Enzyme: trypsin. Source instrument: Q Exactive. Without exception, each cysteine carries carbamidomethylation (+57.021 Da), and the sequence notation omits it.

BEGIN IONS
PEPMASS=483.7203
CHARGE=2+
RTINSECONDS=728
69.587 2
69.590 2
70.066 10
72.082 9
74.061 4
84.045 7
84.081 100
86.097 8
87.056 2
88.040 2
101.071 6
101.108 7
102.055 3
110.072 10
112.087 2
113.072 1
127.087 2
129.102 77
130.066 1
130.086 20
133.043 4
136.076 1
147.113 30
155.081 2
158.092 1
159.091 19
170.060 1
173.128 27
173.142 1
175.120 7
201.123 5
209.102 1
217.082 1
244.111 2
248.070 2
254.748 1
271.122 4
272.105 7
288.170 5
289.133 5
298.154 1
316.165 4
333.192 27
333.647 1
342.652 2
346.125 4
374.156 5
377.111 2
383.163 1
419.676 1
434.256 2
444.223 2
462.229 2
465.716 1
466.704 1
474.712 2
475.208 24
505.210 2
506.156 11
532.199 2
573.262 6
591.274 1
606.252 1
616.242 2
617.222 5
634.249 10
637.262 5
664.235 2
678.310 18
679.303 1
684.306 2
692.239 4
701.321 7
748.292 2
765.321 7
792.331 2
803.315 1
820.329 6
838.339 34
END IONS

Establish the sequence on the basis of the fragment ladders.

Converting the precursor at m/z 483.7203 (2+) to neutral mass gives 965.426 Da.

For the y series, read from the C-terminus and start from water plus a proton (19.018):
y1 147.113: +128.095 = K
y2 333.192: +186.079 = W
y3 462.229: +129.037 = E
y4 591.274: +129.045 = E
y5 678.310: +87.036 = S
y6 838.339: +160.029 = C(+57.02)
End of the y ladder to MH+: 128.09 = K

b ions: N-terminus first, starting mass one proton (1.007):
b2 289.133: +288.126 = tentatively C(+57.02) + K, order unknown
b4 505.210: +216.077 = tentatively D + T, or E + S, order unknown
b5 634.249: +129.039 = E
b6 820.329: +186.080 = W
Gap from the last b ion to MH+ - H2O: 128.09 = K

The peptide that matches is KCSEEWK, with a calculated mass of 965.428 Da.

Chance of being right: 99%
Assigned peaks:
- immonium E-18, 84.045
- immonium K-17, 84.081
- a1, 101.108
- immonium E, 102.055
- y1-18, 129.102
- y1-17, 130.086
- immonium C(cam), 133.043
- y1, 147.113
- immonium W, 159.091
- b2-18, 271.122
- b2-17, 272.105
- b2, 289.133
- y2-17, 316.165
- y2, 333.192
- internal-SEE, 346.125
- internal-CSE, 377.111
- y6^2+, 419.676
- y3-18, 444.223
- y3, 462.229
- prec-18^2+, 474.712
- prec-17^2+, 475.208
- b4, 505.210
- internal-CSEE, 506.156
- y4-18, 573.262
- y4, 591.274
- a5, 606.252
- b5-18, 616.242
- b5-17, 617.222
- b5, 634.249
- y5, 678.310
- a6, 792.331
- b6, 820.329
- y6, 838.339